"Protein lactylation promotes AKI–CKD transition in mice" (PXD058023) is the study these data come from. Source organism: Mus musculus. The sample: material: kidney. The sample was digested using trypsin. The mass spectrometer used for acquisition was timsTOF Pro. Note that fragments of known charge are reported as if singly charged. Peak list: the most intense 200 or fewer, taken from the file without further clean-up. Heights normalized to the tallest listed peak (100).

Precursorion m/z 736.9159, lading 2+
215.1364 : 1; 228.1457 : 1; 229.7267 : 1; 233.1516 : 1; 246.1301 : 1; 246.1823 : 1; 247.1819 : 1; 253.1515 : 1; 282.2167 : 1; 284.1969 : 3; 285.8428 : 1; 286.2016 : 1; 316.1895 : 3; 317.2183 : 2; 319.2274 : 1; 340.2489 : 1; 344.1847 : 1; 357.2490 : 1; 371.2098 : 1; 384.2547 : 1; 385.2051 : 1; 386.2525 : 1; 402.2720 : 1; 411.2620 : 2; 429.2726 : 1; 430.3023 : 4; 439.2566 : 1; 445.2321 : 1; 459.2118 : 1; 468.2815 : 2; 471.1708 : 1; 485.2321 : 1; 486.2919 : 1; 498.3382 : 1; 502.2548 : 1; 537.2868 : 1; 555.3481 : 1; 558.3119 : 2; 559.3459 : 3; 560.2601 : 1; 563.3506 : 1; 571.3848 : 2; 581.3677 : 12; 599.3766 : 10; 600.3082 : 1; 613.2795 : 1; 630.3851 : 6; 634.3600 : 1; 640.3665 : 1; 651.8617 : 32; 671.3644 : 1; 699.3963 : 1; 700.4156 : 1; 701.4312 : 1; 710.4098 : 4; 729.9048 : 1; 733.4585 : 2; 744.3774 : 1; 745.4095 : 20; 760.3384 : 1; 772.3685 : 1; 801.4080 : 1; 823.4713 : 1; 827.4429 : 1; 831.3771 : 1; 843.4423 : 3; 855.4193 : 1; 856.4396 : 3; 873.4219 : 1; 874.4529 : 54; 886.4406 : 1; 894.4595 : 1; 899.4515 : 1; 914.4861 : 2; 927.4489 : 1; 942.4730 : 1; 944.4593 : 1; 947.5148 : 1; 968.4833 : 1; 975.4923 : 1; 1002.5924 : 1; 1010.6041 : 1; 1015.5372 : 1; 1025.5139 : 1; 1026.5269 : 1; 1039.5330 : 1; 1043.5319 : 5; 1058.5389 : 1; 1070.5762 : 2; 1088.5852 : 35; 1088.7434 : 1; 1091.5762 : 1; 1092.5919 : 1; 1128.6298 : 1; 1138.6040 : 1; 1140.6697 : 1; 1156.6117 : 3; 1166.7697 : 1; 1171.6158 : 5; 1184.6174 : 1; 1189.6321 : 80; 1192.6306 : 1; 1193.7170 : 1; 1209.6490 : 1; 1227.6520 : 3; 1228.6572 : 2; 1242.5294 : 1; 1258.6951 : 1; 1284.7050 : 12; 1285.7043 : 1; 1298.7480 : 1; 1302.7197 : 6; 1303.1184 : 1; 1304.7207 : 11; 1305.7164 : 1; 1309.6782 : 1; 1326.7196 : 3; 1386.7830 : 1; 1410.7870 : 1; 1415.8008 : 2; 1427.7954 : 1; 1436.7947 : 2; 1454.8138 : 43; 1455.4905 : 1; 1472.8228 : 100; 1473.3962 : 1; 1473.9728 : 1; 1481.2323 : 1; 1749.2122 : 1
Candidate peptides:
* GILTK(+86.04)EDAELAVK [90%]
Molecular formula: C65H113N15O23
Share of listed intensity explained: 81%
Bonds covered: 12 of 12
Source protein: 2-Hydroxyacid oxidase 2 (Hao2, Q9NYQ2)
Protein's organism: Mus musculus
Precursor neutral mass: 1471.817 Da
What each peak is: 246.1823 (y2) | 284.1969 (b3) | 316.1895 (internal-TK(+86.04)) | 317.2183 (y3) | 344.1847 (internal-K(+86.04)E) | 411.2620 (internal-LTK(+86.04)-H2O) | 429.2726 (internal-LTK(+86.04)) | 430.3023 (y4) | 445.2321 (internal-TK(+86.04)E) | 459.2118 (internal-K(+86.04)ED) | 558.3119 (internal-LTK(+86.04)E) | 559.3459 (y5) | 560.2601 (internal-TK(+86.04)ED) | 571.3848 (a5) | 581.3677 (b5-H2O) | 599.3766 (b5) | 630.3851 (y6) | 651.8617 (y11^2+) | 699.3963 (y12-H2O^2+) | 710.4098 (b6-H2O) | 745.4095 (y7) | 843.4423 (b7) | 856.4396 (y8-H2O) | 874.4529 (y8) | 914.4861 (b8) | 1015.5372 (a9) | 1025.5139 (b9-H2O) | 1043.5319 (b9) | 1070.5762 (y9-H2O) | 1088.5852 (y9) | 1138.6040 (b10-H2O) | 1156.6117 (b10) | 1171.6158 (y10-H2O) | 1189.6321 (y10) | 1209.6490 (b11-H2O) | 1227.6520 (b11) | 1228.6572 (b11 isotope) | 1284.7050 (y11-H2O) | 1285.7043 (y11-H2O isotope) | 1302.7197 (y11) | 1326.7196 (b12) | 1415.8008 (y12) | 1472.8228 (prec)